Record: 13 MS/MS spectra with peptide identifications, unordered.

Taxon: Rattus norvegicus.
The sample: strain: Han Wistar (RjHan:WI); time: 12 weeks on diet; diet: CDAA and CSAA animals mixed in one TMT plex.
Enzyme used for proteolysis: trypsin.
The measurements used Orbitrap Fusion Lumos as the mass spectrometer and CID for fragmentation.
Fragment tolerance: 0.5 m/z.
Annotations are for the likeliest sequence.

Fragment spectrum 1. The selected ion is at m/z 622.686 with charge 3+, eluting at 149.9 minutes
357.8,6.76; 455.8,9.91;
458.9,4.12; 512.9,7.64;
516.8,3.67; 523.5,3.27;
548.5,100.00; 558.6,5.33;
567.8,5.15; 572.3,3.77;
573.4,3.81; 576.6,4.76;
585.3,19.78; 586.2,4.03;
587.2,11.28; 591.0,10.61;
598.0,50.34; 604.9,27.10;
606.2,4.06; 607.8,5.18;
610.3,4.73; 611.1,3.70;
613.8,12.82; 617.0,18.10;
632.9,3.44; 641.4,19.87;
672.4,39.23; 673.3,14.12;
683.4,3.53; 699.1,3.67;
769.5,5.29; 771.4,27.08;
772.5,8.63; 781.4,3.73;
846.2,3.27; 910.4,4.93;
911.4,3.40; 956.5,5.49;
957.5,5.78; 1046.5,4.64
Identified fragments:
585.3 → y5
672.4 → y6 +S
771.4 → y7 +V
956.5 → y9 +NA
910.4 → b6
455.8 → b6^2+
512.9 → b7^2+ +N
548.5 → b8^2+ +A
598.0 → b9^2+ +V
641.4 → b10^2+ +S
586.2 → y5 iso1
673.3 → y6 iso1
772.5 → y7 iso1
911.4 → b6 iso1
First choice: (+229.16)-LC(+57.02)NPPVNAVSPTVIR
Estimated probability: 90%
Formula: C79[13C]4H141N22[15N]O23S

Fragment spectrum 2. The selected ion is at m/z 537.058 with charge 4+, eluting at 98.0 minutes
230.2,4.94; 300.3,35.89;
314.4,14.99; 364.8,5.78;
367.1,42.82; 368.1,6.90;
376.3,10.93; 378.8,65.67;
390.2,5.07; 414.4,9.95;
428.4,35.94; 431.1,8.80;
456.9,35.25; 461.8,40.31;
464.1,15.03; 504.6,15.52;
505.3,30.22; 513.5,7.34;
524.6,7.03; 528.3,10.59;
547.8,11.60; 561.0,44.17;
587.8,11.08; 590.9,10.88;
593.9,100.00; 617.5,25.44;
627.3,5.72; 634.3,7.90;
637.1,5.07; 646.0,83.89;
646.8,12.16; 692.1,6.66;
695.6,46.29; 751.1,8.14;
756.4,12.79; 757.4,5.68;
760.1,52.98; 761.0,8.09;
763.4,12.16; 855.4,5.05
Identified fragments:
376.3 → y1 +K(+229.16)
505.3 → y2 +E
634.3 → y3 +E
763.4 → y4 +E
561.0 → y5^2+ +K(+229.16)
617.5 → y6^2+ +I
646.0 → y7^2+ +G
431.1 → y7^3+
695.6 → y8^2+ +V
760.1 → y9^2+ +E
593.9 → y11^3+ +PY
367.1 → b1 +(+229.16)-H
627.3 → b3 +PY
314.4 → b3^2+
756.4 → b4 +E
378.8 → b4^2+
855.4 → b5 +V
428.4 → b5^2+
456.9 → b6^2+ +G
513.5 → b7^2+ +I
692.1 → b8^2+ +K(+229.16)
461.8 → b8^3+
547.8 → b10^3+ +EE
590.9 → b11^3+ +E
637.1 → y7-H2O^2+
751.1 → y9-H2O^2+
464.1 → y8^3+ or b2
368.1 → b1 iso1
757.4 → b4 iso1
First choice: (+229.16)-HPYEVGIK(+229.16)EEEK(+229.16)
Estimated probability: 99%
Formula: C89[13C]12H160N19[15N]3O28

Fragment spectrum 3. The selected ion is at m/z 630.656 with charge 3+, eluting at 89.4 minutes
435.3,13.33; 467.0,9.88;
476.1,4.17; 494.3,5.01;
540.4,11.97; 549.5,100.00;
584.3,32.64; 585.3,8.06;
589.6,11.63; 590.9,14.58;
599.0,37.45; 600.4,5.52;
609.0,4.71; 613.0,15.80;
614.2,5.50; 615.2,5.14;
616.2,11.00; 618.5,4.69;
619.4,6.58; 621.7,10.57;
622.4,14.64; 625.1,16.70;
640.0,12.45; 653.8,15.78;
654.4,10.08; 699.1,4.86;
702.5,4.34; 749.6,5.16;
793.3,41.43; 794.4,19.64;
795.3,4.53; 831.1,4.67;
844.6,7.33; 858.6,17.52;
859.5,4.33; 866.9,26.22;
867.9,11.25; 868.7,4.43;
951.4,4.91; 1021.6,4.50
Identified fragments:
584.3 → y5
435.3 → y7^2+ +RE
549.5 → y9^2+ +VE
699.1 → y12^2+ +PSD
749.6 → y13^2+ +T
494.3 → b2 +(+229.16)-YT
793.3 → b5 +PSD
1021.6 → b7 +VE
589.6 → b8^2+ +R
653.8 → b9^2+ +E
702.5 → b10^2+ +P
858.6 → b13^2+ +PSQ
540.4 → y9-H2O^2+
585.3 → y5 iso1
First choice: (+229.16)-YTPSDVEREPPSQR
Estimated probability: 99%
Formula: C78[13C]4H129N22[15N]O28

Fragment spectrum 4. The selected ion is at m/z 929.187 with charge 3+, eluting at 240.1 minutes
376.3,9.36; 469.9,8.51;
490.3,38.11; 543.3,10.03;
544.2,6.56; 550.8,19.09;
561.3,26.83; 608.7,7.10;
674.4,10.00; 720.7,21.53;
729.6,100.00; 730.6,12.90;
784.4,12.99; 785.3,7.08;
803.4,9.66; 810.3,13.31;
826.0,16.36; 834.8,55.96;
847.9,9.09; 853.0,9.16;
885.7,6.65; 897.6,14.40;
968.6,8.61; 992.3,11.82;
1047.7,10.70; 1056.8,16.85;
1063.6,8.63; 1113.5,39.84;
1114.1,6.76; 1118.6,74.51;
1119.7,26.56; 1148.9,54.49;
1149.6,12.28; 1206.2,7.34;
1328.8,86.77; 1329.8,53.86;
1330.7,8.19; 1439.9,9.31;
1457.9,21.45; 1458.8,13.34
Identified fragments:
376.3 → y1 +K(+229.16)
490.3 → y2 +N
561.3 → y3 +A
674.4 → y4 +L
803.4 → y5 +E
1063.6 → y7 +FL
1457.9 → y11
729.6 → y11^2+
834.8 → y13^2+ +PL
543.3 → b3 +(+229.16)-SLI
1118.6 → b8
608.7 → b9^2+ +P
1328.8 → b10 +L
992.3 → b16^2+
1056.8 → b17^2+ +E
1113.5 → b18^2+ +L
1148.9 → b19^2+ +A
720.7 → y11-H2O^2+
853.0 → b14-H2O^2+
1047.7 → b7 or b17-H2O^2+
1119.7 → b8 iso1
1329.8 → b10 iso1
1458.8 → y11 iso1
First choice: (+229.16)-SLIEQC(+57.02)SAPLPPSIFLELANK(+229.16)
Estimated probability: 99%
Formula: C121[13C]8H211N27[15N]2O36S

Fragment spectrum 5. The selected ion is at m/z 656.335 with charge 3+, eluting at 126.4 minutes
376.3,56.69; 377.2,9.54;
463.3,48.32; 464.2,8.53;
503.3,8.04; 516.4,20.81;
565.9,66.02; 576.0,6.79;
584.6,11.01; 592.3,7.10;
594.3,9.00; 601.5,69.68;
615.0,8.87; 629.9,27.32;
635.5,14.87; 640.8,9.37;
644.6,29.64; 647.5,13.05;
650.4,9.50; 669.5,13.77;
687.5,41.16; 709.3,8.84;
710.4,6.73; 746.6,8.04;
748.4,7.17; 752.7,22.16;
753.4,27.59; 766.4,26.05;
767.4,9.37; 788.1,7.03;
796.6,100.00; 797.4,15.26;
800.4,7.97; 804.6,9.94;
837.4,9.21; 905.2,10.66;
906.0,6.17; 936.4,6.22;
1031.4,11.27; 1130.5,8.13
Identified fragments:
376.3 → y1 +K(+229.16)
463.3 → y2 +S
594.3 → y3 +M
709.3 → y4 +D
766.4 → y5 +G
837.4 → y6 +A
936.4 → y7 +V
1031.4 → b7
1130.5 → b8 +V
565.9 → b8^2+
601.5 → b9^2+ +A
629.9 → b10^2+ +G
687.5 → b11^2+ +D
752.7 → b12^2+ +M
796.6 → b13^2+ +S
748.4 → y5-H2O
592.3 → b9-H2O^2+
516.4 → b7^2+ or y8-H2O^2+
650.4 → precursor-H2O^3+
377.2 → y1 iso1
464.2 → y2 iso1
767.4 → y5 iso1
First choice: (+229.16)-TPSC(+57.02)QDIVAGDMSK(+229.16)
Estimated probability: 99%
Formula: C76[13C]8H141N19[15N]2O28S2

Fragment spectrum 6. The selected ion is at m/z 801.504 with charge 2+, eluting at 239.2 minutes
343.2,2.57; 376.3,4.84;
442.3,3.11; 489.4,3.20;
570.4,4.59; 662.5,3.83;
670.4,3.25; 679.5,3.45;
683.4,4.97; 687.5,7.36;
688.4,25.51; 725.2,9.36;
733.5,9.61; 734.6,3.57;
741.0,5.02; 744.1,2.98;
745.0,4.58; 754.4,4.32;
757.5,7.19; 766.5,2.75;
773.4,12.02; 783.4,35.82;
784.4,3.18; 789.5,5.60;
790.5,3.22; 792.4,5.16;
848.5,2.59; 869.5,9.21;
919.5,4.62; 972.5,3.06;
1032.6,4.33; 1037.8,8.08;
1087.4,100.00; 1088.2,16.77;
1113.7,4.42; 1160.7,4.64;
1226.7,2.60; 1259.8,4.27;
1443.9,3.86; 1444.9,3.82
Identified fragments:
376.3 → y1 +K(+229.16)
489.4 → y2 +L
733.5 → y4 +ML
848.5 → y5 +D
919.5 → y6 +A
1032.6 → y7 +L
1160.7 → y8 +Q
1259.8 → y9 +V
343.2 → b1 +(+229.16)-L
442.3 → b2 +V
570.4 → b3 +Q
683.4 → b4 +L
754.4 → b5 +A
869.5 → b6 +D
1113.7 → b8 +ML
1226.7 → b9 +L
972.5 → a7
734.6 → y4 iso1
First choice: (+229.16)-LVQLADMLLK(+229.16)
Estimated probability: 99%
Formula: C68[13C]8H134N14[15N]2O18S

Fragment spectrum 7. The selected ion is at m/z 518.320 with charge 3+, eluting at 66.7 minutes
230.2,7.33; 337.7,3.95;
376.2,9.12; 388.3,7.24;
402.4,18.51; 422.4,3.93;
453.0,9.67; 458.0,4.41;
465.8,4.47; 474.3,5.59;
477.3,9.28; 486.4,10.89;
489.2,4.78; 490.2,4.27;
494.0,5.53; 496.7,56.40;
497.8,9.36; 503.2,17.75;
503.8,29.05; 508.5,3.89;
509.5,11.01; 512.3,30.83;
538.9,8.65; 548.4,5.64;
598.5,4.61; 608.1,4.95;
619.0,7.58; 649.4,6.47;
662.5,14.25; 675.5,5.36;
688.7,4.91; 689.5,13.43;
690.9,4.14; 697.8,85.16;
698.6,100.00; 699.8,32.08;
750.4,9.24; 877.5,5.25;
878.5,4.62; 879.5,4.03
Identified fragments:
376.2 → y1 +K(+229.16)
477.3 → y2 +T
548.4 → y3 +A
649.4 → y4 +T
750.4 → y5 +T
619.0 → y7^2+ +K(+229.16)E
402.4 → b3^2+ +(+229.16)-SK(+229.16)E
453.0 → b4^2+ +T
503.2 → b5^2+ +T
538.9 → b6^2+ +A
512.3 → precursor-H2O^3+
First choice: (+229.16)-SK(+229.16)ETTATK(+229.16)
Estimated probability: 99%
Formula: C59[13C]12H124N13[15N]3O21

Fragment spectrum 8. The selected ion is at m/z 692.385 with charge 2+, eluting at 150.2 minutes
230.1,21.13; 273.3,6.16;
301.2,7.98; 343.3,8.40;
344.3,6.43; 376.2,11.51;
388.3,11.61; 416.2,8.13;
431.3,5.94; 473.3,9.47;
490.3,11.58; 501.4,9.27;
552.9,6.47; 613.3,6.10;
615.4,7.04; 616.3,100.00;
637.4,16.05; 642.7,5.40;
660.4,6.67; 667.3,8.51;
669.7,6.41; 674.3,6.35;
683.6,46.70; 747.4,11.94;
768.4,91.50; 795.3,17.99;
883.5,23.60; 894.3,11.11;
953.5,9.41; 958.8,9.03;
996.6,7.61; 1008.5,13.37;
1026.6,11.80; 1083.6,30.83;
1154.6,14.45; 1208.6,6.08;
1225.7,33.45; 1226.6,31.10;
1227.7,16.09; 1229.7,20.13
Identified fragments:
376.2 → y1 +K(+229.16)
490.3 → y2 +N
637.4 → y3 +F
768.4 → y4 +M
883.5 → y5 +D
996.6 → y6 +L
1083.6 → y7 +S
301.2 → b1 +(+229.16)-A
388.3 → b2 +S
501.4 → b3 +L
616.3 → b4 +D
747.4 → b5 +M
894.3 → b6 +F
1008.5 → b7 +N
273.3 → a1
473.3 → a3 or y2-NH3
683.6 → precursor-H2O^2+
First choice: (+229.16)-ASLDMFNK(+229.16)
Estimated probability: 99%
Formula: C56[13C]8H104N12[15N]2O17S

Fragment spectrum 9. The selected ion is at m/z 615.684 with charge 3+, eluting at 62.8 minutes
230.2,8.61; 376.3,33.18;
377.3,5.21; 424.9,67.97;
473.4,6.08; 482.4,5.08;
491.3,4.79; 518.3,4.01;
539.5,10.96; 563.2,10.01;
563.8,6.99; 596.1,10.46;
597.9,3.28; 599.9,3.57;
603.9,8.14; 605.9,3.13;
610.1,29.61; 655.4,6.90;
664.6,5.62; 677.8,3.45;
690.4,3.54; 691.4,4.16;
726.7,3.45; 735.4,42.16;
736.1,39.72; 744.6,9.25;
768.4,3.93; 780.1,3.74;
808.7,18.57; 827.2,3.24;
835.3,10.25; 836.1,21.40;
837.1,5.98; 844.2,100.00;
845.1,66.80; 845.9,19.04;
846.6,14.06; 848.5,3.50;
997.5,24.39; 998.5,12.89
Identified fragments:
376.3 → y1 +K(+229.16)
491.3 → y2 +D
848.5 → y3 +K(+229.16)
424.9 → y3^2+
482.4 → y4^2+ +D
539.5 → y5^2+ +N
596.1 → y6^2+ +L
664.6 → y7^2+ +H
780.1 → y10^2+ +SGS
518.3 → b4
655.4 → b5 +H
768.4 → b6 +L
997.5 → b8 +ND
677.8 → b9^2+ +K(+229.16)
735.4 → b10^2+ +D
610.1 → precursor-H2O^3+
377.3 → y1 iso1
998.5 → b8 iso1
First choice: (+229.16)-GSGSHLNDK(+229.16)DK(+229.16)
Estimated probability: 99%
Formula: C70[13C]12H136N19[15N]3O25

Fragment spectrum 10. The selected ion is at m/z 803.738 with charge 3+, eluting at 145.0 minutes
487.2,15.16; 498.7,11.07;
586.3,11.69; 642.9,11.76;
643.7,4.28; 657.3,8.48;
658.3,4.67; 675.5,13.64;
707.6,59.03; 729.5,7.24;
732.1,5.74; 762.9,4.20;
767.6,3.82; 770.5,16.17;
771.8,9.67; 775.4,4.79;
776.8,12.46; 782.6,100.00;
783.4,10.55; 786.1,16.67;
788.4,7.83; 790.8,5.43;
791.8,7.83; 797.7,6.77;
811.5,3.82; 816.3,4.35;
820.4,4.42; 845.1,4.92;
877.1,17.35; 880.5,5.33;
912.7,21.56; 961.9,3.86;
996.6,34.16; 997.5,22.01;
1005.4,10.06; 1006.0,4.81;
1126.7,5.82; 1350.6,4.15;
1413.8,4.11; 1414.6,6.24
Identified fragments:
487.2 → y5
586.3 → y6 +V
657.3 → y7 +A
770.5 → y8 +L
996.6 → y10 +PE
498.7 → y10^2+
880.5 → b5
642.9 → b9^2+
1413.8 → b10 +E
707.6 → b10^2+
820.4 → b12^2+ +PE
877.1 → b13^2+ +L
912.7 → b14^2+ +A
961.9 → b15^2+ +V
1005.4 → b16^2+ +S
811.5 → b12-H2O^2+
658.3 → y7 iso1
997.5 → y10 iso1
First choice: (+229.16)-RAFM(+15.99)EEFGAEPELAVSAPGR
Estimated probability: 90%
Formula: C103[13C]4H166N27[15N]O33S

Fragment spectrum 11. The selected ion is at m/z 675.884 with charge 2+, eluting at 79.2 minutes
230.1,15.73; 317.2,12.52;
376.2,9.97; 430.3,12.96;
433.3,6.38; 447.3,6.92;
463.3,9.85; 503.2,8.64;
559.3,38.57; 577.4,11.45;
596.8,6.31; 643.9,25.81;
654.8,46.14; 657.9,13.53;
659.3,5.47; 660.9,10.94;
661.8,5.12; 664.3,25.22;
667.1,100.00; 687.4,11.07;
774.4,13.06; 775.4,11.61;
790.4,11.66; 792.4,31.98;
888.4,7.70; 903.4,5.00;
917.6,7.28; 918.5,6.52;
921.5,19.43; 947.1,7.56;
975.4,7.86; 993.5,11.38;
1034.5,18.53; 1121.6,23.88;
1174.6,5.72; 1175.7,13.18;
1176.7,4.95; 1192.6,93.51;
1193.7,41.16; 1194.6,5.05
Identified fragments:
376.2 → y1 +K(+229.16)
463.3 → y2 +S
577.4 → y3 +N
664.3 → y4 +S
792.4 → y5 +Q
921.5 → y6 +E
1034.5 → y7 +L
317.2 → b1 +(+229.16)-S
430.3 → b2 +L
559.3 → b3 +E
687.4 → b4 +Q
774.4 → b5 +S
888.4 → b6 +N
975.4 → b7 +S
903.4 → y6-H2O
659.3 → a4
667.1 → precursor-H2O^2+
First choice: (+229.16)-SLEQSNSK(+229.16)
Estimated probability: 99%
Formula: C51[13C]8H101N13[15N]2O20

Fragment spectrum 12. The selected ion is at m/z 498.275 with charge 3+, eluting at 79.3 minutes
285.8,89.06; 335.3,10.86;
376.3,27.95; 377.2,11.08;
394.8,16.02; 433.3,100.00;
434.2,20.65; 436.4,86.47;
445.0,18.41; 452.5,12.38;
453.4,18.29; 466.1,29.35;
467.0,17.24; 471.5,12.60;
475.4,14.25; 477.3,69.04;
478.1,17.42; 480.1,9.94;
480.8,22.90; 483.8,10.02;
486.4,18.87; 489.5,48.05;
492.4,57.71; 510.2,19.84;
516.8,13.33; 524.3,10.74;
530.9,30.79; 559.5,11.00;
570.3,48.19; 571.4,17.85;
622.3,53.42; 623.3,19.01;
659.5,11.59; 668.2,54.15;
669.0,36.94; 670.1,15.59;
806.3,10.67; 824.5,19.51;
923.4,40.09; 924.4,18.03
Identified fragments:
376.3 → y1 +K(+229.16)
433.3 → y2 +G
570.3 → y3 +H
285.8 → y3^2+
335.3 → y4^2+ +V
436.4 → y6^2+ +TT
622.3 → b3 +(+229.16)-NYD
824.5 → b5 +TT
923.4 → b6 +V
530.9 → b7^2+ +H
559.5 → b8^2+ +G
806.3 → b5-H2O
453.4 → b6-H2O^2+
492.4 → precursor-H2O^3+
434.2 → y2 iso1
571.4 → y3 iso1
623.3 → b3 iso1
924.4 → b6 iso1
First choice: (+229.16)-NYDTTVHGK(+229.16)
Estimated probability: 99%
Formula: C60[13C]8H107N15[15N]2O20

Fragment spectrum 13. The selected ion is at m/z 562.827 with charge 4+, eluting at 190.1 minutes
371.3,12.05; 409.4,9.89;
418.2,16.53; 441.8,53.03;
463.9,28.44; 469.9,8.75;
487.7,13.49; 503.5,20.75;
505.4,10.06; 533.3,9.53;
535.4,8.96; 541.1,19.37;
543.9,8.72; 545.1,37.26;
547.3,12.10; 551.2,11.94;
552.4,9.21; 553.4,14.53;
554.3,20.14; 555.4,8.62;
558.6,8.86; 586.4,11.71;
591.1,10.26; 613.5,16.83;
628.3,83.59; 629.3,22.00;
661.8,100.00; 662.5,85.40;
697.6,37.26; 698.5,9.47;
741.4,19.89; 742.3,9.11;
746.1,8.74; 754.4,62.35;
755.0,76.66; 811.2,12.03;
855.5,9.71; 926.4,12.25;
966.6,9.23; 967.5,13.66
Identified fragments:
545.1 → y9^2+
613.5 → y10^2+ +H
409.4 → y10^3+
661.8 → y11^2+ +P
441.8 → y11^3+
697.6 → y12^2+ +A
754.4 → y13^2+ +N
811.2 → y14^2+ +I
541.1 → y14^3+
418.2 → b2 +(+229.16)-MG
628.3 → b4 +PL
741.4 → b5 +I
855.5 → b6 +N
926.4 → b7 +A
591.1 → y5 or b14^3+
558.6 → precursor-H2O^4+
629.3 → b4 iso1
742.3 → b5 iso1
First choice: (+229.16)-MGPLINAPHLERVLGFVR
Estimated probability: 90%
Formula: C100[13C]4H171N28[15N]O24S